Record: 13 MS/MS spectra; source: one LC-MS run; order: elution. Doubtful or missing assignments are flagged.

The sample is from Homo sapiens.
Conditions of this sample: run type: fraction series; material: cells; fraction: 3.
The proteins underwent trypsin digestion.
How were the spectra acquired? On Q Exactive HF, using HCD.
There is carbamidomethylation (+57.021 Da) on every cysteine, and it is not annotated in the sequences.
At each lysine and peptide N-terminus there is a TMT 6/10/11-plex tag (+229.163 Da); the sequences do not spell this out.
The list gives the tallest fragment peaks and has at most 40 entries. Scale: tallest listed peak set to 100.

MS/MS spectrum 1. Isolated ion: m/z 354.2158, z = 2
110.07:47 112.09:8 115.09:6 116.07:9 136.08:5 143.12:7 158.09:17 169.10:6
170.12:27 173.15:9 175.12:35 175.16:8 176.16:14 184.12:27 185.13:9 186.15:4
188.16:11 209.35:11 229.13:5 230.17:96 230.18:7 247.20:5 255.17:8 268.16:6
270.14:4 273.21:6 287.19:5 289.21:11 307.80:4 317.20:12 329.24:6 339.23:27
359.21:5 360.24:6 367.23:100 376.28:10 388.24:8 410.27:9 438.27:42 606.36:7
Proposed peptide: no peptide assigned

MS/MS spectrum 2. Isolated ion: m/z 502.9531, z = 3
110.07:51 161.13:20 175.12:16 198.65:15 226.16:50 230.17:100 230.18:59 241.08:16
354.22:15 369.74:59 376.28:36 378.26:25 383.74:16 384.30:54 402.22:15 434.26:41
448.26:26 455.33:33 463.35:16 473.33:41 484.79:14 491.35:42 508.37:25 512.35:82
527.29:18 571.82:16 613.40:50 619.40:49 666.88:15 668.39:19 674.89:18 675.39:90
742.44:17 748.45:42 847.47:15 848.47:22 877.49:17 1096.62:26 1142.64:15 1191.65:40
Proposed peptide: not identified

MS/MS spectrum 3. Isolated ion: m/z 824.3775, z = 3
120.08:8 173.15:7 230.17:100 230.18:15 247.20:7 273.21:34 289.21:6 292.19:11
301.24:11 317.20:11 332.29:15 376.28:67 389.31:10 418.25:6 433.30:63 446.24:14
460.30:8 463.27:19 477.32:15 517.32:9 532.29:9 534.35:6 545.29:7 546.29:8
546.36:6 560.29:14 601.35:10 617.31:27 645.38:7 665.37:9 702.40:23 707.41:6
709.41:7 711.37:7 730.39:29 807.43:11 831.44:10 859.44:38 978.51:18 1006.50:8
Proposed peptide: unidentified

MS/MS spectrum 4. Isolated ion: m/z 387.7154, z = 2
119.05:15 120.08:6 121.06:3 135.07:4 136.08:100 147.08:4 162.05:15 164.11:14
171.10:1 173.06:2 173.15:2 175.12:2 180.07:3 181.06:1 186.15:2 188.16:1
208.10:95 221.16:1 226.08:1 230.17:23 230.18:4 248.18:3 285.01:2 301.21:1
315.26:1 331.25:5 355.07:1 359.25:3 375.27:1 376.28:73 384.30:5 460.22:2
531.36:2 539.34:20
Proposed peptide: none found

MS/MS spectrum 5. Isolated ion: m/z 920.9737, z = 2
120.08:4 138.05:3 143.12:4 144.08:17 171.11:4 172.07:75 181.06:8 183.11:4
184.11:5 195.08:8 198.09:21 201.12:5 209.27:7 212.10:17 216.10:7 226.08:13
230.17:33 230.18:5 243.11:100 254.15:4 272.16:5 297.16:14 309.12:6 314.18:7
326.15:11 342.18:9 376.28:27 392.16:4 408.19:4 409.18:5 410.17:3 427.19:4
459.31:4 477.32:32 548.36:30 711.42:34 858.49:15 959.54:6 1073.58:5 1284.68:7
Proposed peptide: no confident match

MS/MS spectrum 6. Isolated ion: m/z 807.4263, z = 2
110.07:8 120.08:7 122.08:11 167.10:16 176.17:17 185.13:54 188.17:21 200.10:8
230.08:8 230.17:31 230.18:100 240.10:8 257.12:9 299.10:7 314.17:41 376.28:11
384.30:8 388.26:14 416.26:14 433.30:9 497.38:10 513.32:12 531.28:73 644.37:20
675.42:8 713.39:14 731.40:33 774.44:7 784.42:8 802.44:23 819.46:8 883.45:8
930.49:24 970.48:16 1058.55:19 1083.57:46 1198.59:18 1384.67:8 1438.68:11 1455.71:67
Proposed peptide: not identified

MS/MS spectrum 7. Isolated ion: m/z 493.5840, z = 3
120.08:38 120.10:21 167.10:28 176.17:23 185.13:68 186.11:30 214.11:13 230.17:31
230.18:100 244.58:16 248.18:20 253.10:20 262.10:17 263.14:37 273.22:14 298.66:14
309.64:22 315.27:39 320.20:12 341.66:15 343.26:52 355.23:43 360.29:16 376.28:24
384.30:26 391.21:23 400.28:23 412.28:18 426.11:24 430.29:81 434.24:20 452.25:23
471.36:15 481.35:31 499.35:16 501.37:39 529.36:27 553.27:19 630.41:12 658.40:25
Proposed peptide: no confident match

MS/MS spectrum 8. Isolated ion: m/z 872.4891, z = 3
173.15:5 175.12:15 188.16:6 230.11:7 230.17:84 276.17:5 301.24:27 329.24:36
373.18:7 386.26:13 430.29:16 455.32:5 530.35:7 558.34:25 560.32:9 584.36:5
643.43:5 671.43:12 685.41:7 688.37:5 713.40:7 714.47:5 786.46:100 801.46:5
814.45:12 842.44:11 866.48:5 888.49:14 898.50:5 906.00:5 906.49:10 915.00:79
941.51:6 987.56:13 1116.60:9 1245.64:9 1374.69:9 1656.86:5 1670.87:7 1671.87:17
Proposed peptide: unidentified

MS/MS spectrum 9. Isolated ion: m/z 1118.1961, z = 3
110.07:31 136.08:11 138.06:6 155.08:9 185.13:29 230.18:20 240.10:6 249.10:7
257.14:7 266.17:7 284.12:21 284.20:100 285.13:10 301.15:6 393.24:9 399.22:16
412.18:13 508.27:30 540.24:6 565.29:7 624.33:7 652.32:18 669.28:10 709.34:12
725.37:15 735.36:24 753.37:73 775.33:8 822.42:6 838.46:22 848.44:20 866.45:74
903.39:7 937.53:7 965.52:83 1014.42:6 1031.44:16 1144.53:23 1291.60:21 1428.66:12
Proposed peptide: no confident match

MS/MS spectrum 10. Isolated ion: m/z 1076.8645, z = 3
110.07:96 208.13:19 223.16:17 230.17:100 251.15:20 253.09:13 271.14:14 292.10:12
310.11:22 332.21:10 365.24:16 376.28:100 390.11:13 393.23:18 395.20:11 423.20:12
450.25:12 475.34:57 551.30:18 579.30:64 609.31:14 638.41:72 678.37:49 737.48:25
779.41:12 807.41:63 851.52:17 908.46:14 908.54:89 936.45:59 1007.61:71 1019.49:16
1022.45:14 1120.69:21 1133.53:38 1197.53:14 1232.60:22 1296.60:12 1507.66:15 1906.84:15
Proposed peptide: unassigned

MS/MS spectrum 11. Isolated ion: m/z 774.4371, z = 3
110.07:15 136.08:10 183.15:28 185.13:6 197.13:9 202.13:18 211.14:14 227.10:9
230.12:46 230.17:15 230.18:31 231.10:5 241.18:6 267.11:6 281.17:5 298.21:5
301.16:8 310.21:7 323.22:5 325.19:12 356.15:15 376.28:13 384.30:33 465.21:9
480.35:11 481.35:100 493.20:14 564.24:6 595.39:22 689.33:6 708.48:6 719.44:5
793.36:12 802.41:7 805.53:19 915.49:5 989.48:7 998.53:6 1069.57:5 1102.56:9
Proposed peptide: unidentified

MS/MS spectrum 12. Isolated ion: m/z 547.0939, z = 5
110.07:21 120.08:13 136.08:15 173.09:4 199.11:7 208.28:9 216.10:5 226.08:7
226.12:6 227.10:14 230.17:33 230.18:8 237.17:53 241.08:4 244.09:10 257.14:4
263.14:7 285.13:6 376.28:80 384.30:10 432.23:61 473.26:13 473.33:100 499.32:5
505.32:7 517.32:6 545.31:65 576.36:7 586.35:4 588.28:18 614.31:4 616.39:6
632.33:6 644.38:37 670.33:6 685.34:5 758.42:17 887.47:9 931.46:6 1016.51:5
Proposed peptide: unassigned

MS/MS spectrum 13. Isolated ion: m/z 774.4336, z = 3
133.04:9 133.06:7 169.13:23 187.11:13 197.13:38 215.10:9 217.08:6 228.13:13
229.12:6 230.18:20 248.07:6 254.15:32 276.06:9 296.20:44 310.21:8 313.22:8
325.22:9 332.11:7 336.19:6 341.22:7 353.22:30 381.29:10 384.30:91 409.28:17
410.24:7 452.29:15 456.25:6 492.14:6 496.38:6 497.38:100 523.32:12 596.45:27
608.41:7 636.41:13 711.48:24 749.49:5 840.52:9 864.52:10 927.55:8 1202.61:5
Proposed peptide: unassigned